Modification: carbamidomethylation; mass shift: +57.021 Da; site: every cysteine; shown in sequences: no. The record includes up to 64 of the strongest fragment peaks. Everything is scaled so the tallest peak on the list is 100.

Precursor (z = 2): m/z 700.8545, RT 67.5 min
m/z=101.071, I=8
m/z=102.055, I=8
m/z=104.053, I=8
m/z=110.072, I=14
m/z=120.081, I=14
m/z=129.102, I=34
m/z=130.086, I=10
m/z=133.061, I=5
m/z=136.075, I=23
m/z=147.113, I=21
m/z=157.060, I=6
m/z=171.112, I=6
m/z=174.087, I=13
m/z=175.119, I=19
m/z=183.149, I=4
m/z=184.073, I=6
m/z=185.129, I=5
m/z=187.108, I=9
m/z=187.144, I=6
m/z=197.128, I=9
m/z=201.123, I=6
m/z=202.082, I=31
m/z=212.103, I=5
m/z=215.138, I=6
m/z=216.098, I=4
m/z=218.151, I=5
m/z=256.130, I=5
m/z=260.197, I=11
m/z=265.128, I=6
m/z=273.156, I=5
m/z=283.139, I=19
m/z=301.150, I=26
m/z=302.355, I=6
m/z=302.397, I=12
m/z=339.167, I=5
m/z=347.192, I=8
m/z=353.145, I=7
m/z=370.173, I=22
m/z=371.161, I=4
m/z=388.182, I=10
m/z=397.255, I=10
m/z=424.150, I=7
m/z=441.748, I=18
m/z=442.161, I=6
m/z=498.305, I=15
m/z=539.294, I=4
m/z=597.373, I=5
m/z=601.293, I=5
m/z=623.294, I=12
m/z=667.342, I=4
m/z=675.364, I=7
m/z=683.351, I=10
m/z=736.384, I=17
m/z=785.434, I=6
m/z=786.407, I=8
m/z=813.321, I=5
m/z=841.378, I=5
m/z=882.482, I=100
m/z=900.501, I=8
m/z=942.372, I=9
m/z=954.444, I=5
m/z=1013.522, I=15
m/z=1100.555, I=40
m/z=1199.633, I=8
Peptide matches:
- NSVSMPGMVTHIK - 99%
Modified residues: none
Monoisotopic mass: 1399.6952 Da
Cleavages seen: 10 of 12
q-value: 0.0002
Fragment annotation:
m/z=101.071, I=8 [?]
m/z=102.055, I=8 [?]
m/z=104.053, I=8 [imm. M]
m/z=110.072, I=14 [imm. H]
m/z=120.081, I=14 [?]
m/z=129.102, I=34 [y(1)-H2O]
m/z=130.086, I=10 [y(1)-NH3]
m/z=133.061, I=5 [?]
m/z=136.075, I=23 [?]
m/z=147.113, I=21 [y(1)]
m/z=157.060, I=6 [?]
m/z=171.112, I=6 [?]
m/z=174.087, I=13 [a(2)]
m/z=175.119, I=19 [?]
m/z=183.149, I=4 [?]
m/z=184.073, I=6 [b(2)-H2O]
m/z=185.129, I=5 [?]
m/z=187.108, I=9 [int(SV)]
m/z=187.144, I=6 [?]
m/z=197.128, I=9 [?]
m/z=201.123, I=6 [int(VT)]
m/z=202.082, I=31 [b(2)]
m/z=212.103, I=5 [?]
m/z=215.138, I=6 [?]
m/z=216.098, I=4 [?]
m/z=218.151, I=5 [?]
m/z=256.130, I=5 [?]
m/z=260.197, I=11 [y(2)]
m/z=265.128, I=6 [?]
m/z=273.156, I=5 [a(3)]
m/z=283.139, I=19 [b(3)-H2O]
m/z=301.150, I=26 [b(3)]
m/z=302.355, I=6 [?]
m/z=302.397, I=12 [?]
m/z=339.167, I=5 [?]
m/z=347.192, I=8 [?]
m/z=353.145, I=7 [?]
m/z=370.173, I=22 [b(4)-H2O]
m/z=371.161, I=4 [b(4)-NH3]
m/z=388.182, I=10 [b(4)]
m/z=397.255, I=10 [y(3)]
m/z=424.150, I=7 [?]
m/z=441.748, I=18 [y(8)(2+)]
m/z=442.161, I=6 [?]
m/z=498.305, I=15 [y(4)]
m/z=539.294, I=4 [?]
m/z=597.373, I=5 [y(5)]
m/z=601.293, I=5 [?]
m/z=623.294, I=12 [int(PGMVTH)]
m/z=667.342, I=4 [?]
m/z=675.364, I=7 [?]
m/z=683.351, I=10 [?]
m/z=736.384, I=17 [?]
m/z=785.434, I=6 [y(7)]
m/z=786.407, I=8 [?]
m/z=813.321, I=5 [?]
m/z=841.378, I=5 [?]
m/z=882.482, I=100 [y(8)]
m/z=900.501, I=8 [?]
m/z=942.372, I=9 [?]
m/z=954.444, I=5 [?]
m/z=1013.522, I=15 [y(9)]
m/z=1100.555, I=40 [y(10)]
m/z=1199.633, I=8 [y(11)]

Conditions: Species in the dataset: Mus musculus and Rattus norvegicus. Sample details: material: brain membrane fraction; treatment: none (input membranes); method: Q Exactive HF-X, HCD top25. Proteins were digested with trypsin. Fragmentation was carried out by HCD.